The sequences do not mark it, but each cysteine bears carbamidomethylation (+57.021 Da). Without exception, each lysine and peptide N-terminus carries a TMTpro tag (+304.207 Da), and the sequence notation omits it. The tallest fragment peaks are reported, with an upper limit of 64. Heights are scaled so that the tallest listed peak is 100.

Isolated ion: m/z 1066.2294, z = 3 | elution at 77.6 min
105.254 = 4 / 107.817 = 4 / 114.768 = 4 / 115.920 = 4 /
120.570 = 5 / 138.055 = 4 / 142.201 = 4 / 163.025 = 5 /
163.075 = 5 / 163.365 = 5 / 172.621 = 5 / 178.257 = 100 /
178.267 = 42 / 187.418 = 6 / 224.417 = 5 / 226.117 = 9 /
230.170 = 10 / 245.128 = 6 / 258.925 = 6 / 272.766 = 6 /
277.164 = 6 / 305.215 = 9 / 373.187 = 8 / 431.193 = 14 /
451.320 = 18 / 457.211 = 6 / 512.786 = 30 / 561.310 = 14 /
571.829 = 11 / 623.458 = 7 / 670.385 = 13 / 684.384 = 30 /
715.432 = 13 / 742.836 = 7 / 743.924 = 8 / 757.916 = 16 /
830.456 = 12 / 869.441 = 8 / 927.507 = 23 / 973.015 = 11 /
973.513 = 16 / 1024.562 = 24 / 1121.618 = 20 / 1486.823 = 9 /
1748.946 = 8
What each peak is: 451.320 (y1 +K); 715.432 (y3 +TY); 830.456 (y4 +D); 927.507 (y5 +P); 1024.562 (y6 +P); 512.786 (y6++); 1121.618 (y7 +P); 561.310 (y7++); 571.829 (b8++); 684.384 (b10++ +PQ); 757.916 (b11++ +F); 973.015 (b15++); 373.187 (internal PQF); 431.193 (internal PFAD); 305.215 (intact tag); 973.513 (b15++ isotope)
Proposed sequence: VRAEPTPSPQFPFADMPPPDTYK - 0.90
PTMs: only the fixed ones
Chemical formula: C135[13C]14H224N30[15N]4O41S
Theoretical neutral mass: 3195.6560 Da
Precursor mass error: +3.2 ppm
Intensity explained: 47%
Precursor neutral mass: 3195.666 Da
Order taken from the database: V1-S8, P9-Q10, P12-D15, T21-Y22

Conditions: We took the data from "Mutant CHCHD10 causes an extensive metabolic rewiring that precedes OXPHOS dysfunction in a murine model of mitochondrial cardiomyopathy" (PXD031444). Organism: Mus musculus. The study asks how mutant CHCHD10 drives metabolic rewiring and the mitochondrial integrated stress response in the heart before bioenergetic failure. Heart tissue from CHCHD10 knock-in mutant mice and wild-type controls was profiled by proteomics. Sample conditions: material: heart. Protein digestion was performed with trypsin. How were the spectra acquired? On Orbitrap Fusion Lumos, using HCD.